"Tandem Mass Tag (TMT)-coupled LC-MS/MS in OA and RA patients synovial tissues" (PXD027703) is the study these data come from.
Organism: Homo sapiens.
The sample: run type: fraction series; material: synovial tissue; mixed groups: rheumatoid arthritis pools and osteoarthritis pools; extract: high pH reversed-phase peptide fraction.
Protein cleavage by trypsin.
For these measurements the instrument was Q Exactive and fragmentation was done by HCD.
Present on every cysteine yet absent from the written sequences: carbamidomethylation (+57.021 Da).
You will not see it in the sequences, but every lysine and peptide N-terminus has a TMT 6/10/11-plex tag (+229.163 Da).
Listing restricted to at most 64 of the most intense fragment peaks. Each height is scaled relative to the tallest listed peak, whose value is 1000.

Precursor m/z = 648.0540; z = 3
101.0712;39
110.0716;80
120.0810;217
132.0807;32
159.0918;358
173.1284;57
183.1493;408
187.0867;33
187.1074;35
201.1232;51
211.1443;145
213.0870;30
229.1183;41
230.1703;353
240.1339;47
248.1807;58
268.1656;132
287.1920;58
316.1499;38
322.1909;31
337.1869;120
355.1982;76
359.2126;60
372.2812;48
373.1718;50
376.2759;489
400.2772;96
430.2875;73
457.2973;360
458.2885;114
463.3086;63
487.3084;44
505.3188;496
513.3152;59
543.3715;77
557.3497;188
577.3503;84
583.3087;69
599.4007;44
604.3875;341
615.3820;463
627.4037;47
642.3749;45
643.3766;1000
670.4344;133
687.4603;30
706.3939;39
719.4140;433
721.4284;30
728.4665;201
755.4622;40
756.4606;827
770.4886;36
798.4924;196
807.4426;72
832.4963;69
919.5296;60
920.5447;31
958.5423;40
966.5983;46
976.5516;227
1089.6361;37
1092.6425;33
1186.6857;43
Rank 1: GIGWIPIGSLDVEK
ID confidence: 99%
Runners-up: -
Chemical formula: C85[13C]8H150N18[15N]2O24; Error: +3.1 ppm; Bond coverage: 13 of 13; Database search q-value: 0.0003; Protein match: Nebulin (NEB, P20929); Taxon: Homo sapiens; Order not shown by the fragments: none
Ions assigned: Imm-W 159.0918; internal-SL-CO 173.1284; internal-IP-CO 183.1493; internal-SL 201.1232; internal-IP 211.1443; internal-LD 229.1183; intact tag 230.1703; internal-PIG 268.1656; b1 287.1920; internal-SLD 316.1499; internal-PIGS 355.1982; a2 372.2812; internal-GSLD 373.1718; y1 376.2759; b2 400.2772; b3 457.2973; y2-H2O 487.3084; y2 505.3188; internal-PIGSLD 583.3087; y3 604.3875; a4 615.3820; prec-NH3+++ 642.3749; b4 643.3766; y4 719.4140; a5 728.4665; b5 756.4606; y5 832.4963; y6 919.5296; y7-H2O 958.5423; b7 966.5983; y7 976.5516; y8 1089.6361; b9-H2O 1092.6425; y9 1186.6857